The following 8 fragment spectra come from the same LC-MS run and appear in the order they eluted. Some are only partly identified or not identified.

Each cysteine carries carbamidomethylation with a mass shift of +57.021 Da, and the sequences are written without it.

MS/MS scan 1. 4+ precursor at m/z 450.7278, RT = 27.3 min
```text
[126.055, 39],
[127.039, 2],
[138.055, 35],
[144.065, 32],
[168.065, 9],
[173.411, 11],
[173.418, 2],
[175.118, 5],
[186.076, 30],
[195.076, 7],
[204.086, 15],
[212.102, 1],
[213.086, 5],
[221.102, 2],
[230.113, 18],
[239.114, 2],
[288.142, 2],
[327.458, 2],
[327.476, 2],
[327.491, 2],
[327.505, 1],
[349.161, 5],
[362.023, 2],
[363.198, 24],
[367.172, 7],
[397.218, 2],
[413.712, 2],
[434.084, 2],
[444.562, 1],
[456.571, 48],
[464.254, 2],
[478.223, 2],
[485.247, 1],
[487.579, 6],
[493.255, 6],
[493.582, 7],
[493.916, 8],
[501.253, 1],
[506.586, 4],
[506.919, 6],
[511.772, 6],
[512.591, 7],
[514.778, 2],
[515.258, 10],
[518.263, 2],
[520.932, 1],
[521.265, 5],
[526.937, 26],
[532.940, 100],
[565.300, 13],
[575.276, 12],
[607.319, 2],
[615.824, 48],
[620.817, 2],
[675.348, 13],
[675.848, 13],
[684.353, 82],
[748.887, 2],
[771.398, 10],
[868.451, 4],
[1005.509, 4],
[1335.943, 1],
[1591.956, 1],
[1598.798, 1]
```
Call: TQHTTTRPVPDTSR and O-linked sugar of composition HexNAc1 (+203.079 Da), position not fixed by the fragments (confidence 0.90)
Peak labels: [(175.118, "y(1)"), (363.198, "y(3)"), (478.223, "y(4)"), (575.276, "y(5)"), (288.142, "y(5)++"), (771.398, "y(7)"), (464.254, "y(8)++"), (514.778, "y(9)++"), (565.300, "y(10)++"), (615.824, "y(11)++"), (684.353, "y(12)++"), (456.571, "y(12)+++"), (230.113, "b(2)"), (367.172, "b(3)"), (413.712, "b(7)++"), (511.772, "b(9)++"), (675.348, "y(12)-H2O++"), (212.102, "b(2)-H2O"), (213.086, "b(2)-NH3"), (349.161, "b(3)-H2O"), (1005.509, "b(9)-NH3"), (138.055, "oxonium HexNAc fragment"), (144.065, "oxonium HexNAc fragment"), (168.065, "oxonium HexNAc-2H2O"), (186.076, "oxonium HexNAc-H2O"), (204.086, "oxonium HexNAc"), (532.940, "Y0+++"), (221.102, "int(HT-H2O)"), (239.114, "int(HT)"), (675.848, "y(12)-H2O++ isotope")]

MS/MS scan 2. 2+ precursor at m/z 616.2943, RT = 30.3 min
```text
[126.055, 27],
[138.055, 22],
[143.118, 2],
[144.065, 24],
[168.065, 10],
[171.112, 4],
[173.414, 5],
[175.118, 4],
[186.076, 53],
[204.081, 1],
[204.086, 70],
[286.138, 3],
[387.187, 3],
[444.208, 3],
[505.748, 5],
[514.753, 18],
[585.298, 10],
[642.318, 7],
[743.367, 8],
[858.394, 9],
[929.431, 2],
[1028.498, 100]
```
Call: VADTGPPTDR with O-linked sugar of composition HexNAc1 (+203.079 Da); the site is not settled (confidence 0.90)
Peak labels: [(175.118, "y(1)"), (585.298, "y(5)"), (642.318, "y(6)"), (743.367, "y(7)"), (858.394, "y(8)"), (929.431, "y(9)"), (171.112, "b(2)"), (286.138, "b(3)"), (387.187, "b(4)"), (444.208, "b(5)"), (143.118, "a(2)"), (138.055, "oxonium HexNAc fragment"), (144.065, "oxonium HexNAc fragment"), (168.065, "oxonium HexNAc-2H2O"), (186.076, "oxonium HexNAc-H2O"), (204.086, "oxonium HexNAc"), (514.753, "Y0++"), (1028.498, "Y0")]

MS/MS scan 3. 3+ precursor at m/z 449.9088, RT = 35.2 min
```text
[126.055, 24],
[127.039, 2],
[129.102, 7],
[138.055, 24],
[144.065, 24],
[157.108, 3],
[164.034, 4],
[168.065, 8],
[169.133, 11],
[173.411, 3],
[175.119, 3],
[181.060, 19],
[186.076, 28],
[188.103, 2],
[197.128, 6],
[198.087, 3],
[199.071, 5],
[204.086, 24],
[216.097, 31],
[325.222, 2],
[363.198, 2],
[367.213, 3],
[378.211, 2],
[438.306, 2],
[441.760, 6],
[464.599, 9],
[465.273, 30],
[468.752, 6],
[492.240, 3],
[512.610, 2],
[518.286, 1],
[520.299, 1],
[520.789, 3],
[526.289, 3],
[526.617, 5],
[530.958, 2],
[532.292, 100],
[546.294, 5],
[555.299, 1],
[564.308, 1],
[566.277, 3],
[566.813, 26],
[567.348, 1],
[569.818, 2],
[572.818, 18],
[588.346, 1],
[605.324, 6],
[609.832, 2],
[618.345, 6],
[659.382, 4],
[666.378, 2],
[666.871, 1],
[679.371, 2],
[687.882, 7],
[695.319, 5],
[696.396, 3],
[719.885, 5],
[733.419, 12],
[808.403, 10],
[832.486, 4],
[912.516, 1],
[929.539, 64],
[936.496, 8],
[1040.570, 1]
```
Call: SQPVKLESTR, carrying O-linked sugar of composition HexNAc1 (+203.079 Da) at an undetermined site (confidence 0.90)
Peak labels: [(175.119, "y(1)"), (363.198, "y(3)"), (492.240, "y(4)"), (605.324, "y(5)"), (733.419, "y(6)"), (367.213, "y(6)++"), (832.486, "y(7)"), (929.539, "y(8)"), (465.273, "y(8)++"), (216.097, "b(2)"), (157.108, "y(1)-H2O"), (912.516, "y(8)-NH3"), (1040.570, "y(9)-NH3"), (520.299, "y(9)-H2O++"), (520.789, "y(9)-NH3++"), (198.087, "b(2)-H2O"), (199.071, "b(2)-NH3"), (188.103, "a(2)"), (138.055, "oxonium HexNAc fragment"), (144.065, "oxonium HexNAc fragment"), (168.065, "oxonium HexNAc-2H2O"), (186.076, "oxonium HexNAc-H2O"), (204.086, "oxonium HexNAc"), (572.818, "Y0++"), (169.133, "int(PV-CO)"), (197.128, "int(PV)"), (325.222, "int(PVK)"), (438.306, "int(PVKL)"), (567.348, "int(PVKLE)")]

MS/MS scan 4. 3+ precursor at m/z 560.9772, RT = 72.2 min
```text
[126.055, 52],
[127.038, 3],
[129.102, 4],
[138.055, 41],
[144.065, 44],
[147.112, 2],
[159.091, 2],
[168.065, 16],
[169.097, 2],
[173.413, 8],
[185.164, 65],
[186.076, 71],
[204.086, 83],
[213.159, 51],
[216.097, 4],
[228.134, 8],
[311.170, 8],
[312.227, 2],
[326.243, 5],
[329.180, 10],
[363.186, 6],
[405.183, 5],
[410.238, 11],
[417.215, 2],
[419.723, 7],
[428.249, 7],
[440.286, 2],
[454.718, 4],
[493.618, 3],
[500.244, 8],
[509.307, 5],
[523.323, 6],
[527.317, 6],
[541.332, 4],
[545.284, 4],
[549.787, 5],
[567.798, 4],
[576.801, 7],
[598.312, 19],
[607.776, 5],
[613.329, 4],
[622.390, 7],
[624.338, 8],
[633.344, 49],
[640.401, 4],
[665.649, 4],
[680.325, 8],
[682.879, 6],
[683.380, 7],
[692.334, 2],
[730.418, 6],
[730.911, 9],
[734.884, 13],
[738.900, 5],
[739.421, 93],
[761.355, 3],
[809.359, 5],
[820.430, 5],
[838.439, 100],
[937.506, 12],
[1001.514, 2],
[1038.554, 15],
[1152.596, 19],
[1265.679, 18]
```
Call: IVINTVPQLHSEK + O-linked sugar of composition HexNAc1 (+203.079 Da) (site open) (confidence 0.90)
Peak labels: [(147.112, "y(1)"), (363.186, "y(3)"), (500.244, "y(4)"), (613.329, "y(5)"), (838.439, "y(7)"), (419.723, "y(7)++"), (937.506, "y(8)"), (1038.554, "y(9)"), (1152.596, "y(10)"), (576.801, "y(10)++"), (1265.679, "y(11)"), (633.344, "y(11)++"), (682.879, "y(12)++"), (213.159, "b(2)"), (326.243, "b(3)"), (440.286, "b(4)"), (541.332, "b(5)"), (640.401, "b(6)"), (129.102, "y(1)-H2O"), (820.430, "y(7)-H2O"), (567.798, "y(10)-H2O++"), (624.338, "y(11)-H2O++"), (523.323, "b(5)-H2O"), (622.390, "b(6)-H2O"), (185.164, "a(2)"), (138.055, "oxonium HexNAc fragment"), (144.065, "oxonium HexNAc fragment"), (168.065, "oxonium HexNAc-2H2O"), (186.076, "oxonium HexNAc-H2O"), (204.086, "oxonium HexNAc"), (739.421, "Y0++"), (216.097, "int(NT)"), (228.134, "int(IN)"), (311.170, "int(INT-H2O)"), (329.180, "int(INT)"), (428.249, "int(VINT)"), (692.334, "int(PQLHSE)"), (683.380, "y(12)++ isotope")]

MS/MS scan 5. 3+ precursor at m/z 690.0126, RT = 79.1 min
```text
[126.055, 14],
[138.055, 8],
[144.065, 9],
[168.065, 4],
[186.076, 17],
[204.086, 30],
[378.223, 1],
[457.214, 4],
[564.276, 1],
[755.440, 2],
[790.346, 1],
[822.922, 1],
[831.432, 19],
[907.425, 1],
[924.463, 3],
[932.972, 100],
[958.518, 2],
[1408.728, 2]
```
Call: unknown

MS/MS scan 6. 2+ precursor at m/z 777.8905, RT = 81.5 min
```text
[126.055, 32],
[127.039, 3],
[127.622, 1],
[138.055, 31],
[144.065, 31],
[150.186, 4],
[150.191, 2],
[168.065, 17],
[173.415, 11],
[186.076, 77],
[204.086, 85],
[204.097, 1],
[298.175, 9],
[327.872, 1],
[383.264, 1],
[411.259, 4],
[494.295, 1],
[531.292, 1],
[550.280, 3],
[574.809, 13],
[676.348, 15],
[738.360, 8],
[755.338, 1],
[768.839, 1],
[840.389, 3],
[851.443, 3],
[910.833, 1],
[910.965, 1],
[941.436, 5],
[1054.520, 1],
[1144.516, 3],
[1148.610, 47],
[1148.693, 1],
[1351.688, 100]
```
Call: SPLITSPMFR + O-linked sugar of composition HexNAc2 (+406.159 Da) (site open) (confidence 0.90)
Peak labels: [(550.280, "y(4)"), (738.360, "y(6)"), (851.443, "y(7)"), (531.292, "y(9)++"), (298.175, "b(3)"), (411.259, "b(4)"), (494.295, "b(5)-H2O"), (383.264, "a(4)"), (138.055, "oxonium HexNAc fragment"), (144.065, "oxonium HexNAc fragment"), (168.065, "oxonium HexNAc-2H2O"), (186.076, "oxonium HexNAc-H2O"), (204.086, "oxonium HexNAc"), (574.809, "Y0++"), (676.348, "Y1++"), (1148.610, "Y0"), (1351.688, "Y1")]

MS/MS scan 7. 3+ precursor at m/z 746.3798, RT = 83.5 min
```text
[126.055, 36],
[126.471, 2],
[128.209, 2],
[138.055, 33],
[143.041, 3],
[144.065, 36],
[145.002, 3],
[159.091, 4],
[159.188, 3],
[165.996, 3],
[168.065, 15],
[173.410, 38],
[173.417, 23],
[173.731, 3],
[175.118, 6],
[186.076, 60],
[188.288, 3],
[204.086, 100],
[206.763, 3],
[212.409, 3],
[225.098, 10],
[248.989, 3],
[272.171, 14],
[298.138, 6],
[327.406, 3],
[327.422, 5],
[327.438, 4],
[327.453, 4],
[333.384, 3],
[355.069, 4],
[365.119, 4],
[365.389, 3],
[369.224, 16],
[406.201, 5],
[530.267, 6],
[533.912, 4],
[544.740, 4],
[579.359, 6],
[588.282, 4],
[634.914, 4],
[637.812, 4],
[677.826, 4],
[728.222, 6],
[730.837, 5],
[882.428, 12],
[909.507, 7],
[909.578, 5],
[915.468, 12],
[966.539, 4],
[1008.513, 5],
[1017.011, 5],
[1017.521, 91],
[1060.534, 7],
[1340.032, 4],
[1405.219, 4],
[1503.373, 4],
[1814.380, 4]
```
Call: HSTATVDVAWAQSTPLPPR and O-linked sugar of composition HexNAc1 (+203.079 Da), position not fixed by the fragments (confidence 0.90)
Peak labels: [(175.118, "y(1)"), (272.171, "y(2)"), (369.224, "y(3)"), (579.359, "y(5)"), (966.539, "y(9)"), (225.098, "b(2)"), (406.201, "b(8)++"), (882.428, "b(9)"), (677.826, "b(13)++"), (138.055, "oxonium HexNAc fragment"), (144.065, "oxonium HexNAc fragment"), (168.065, "oxonium HexNAc-2H2O"), (186.076, "oxonium HexNAc-H2O"), (204.086, "oxonium HexNAc"), (1017.521, "Y0++"), (159.091, "imm W")]

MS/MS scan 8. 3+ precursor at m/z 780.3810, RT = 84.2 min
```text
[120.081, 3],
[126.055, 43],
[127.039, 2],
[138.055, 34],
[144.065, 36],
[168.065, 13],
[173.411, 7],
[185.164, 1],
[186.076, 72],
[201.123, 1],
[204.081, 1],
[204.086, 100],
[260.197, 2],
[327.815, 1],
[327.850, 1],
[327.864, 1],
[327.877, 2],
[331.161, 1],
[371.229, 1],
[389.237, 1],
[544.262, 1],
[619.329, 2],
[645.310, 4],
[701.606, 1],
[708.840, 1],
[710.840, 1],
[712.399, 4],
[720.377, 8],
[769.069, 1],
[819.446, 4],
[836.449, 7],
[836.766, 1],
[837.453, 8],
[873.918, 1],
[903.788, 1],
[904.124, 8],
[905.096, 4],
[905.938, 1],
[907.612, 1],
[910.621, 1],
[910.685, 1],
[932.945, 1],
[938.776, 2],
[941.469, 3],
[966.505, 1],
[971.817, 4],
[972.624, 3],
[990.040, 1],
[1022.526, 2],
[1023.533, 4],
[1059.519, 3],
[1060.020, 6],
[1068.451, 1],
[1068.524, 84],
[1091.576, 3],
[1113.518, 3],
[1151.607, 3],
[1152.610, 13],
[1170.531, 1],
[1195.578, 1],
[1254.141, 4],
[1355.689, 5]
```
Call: IVDRIDNDGDGFVTTEELK with O-linked sugar of composition HexNAc1 (+203.079 Da); the site is not settled (confidence 0.90)
Peak labels: [(260.197, "y(2)"), (389.237, "y(3)"), (619.329, "y(5)"), (720.377, "y(6)"), (819.446, "y(7)"), (966.505, "y(8)"), (1023.533, "y(9)"), (1195.578, "y(11)"), (712.399, "b(6)"), (941.469, "b(8)"), (1113.518, "b(10)"), (1170.531, "b(11)"), (708.840, "b(13)++"), (371.229, "y(3)-H2O"), (185.164, "a(2)"), (138.055, "oxonium HexNAc fragment"), (144.065, "oxonium HexNAc fragment"), (168.065, "oxonium HexNAc-2H2O"), (186.076, "oxonium HexNAc-H2O"), (204.086, "oxonium HexNAc"), (1068.524, "Y0++"), (201.123, "int(VT)"), (120.081, "imm F")]

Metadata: Sample organism: Homo sapiens. Experimental condition: material: cells; extract: tryptic digest, VVA lectin enrichment (Tn glycopeptides). Protease used: trypsin. Peptides were fragmented with HCD and the spectra were recorded on Orbitrap Fusion.